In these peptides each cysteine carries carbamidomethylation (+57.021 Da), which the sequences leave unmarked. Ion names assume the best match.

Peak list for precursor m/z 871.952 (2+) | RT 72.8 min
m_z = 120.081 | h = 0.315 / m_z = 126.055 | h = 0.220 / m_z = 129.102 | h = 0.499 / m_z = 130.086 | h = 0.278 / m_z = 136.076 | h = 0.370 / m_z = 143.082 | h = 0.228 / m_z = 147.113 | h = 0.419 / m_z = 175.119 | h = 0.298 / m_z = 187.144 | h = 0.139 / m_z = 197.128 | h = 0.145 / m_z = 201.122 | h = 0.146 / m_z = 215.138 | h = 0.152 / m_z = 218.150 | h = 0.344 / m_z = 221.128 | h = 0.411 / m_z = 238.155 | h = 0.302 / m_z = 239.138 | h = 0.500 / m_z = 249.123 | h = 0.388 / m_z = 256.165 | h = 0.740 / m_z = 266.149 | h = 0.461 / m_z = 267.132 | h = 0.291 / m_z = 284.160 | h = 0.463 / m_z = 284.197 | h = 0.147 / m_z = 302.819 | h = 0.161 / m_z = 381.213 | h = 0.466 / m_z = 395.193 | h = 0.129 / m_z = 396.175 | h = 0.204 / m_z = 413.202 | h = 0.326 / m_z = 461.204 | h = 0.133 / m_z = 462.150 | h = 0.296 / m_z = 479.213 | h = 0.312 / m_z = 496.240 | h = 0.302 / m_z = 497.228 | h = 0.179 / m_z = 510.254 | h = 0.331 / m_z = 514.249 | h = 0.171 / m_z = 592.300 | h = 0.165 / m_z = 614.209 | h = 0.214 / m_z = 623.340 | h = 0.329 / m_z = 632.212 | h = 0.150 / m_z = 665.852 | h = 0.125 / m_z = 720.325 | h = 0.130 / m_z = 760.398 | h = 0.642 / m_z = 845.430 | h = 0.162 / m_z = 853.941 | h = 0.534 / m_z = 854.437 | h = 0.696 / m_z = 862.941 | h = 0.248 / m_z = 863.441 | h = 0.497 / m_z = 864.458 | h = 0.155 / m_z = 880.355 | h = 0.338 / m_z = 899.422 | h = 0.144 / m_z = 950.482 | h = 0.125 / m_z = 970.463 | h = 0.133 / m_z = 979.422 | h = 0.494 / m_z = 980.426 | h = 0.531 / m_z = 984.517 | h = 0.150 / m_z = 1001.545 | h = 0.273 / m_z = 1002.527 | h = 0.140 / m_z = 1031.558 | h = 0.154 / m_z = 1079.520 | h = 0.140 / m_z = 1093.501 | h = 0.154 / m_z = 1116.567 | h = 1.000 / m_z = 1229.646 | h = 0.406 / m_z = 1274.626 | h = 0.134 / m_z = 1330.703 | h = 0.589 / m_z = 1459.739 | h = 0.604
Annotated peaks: nothing assigned
Candidates, best first: not identified
Observed mass: 1741.889 Da

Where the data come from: Sample organism: Mus musculus. Recorded for this sample: strain: C57BL/6; material: jejunum enterocytes. The digest was prepared with trypsin. The method of fragmentation was HCD.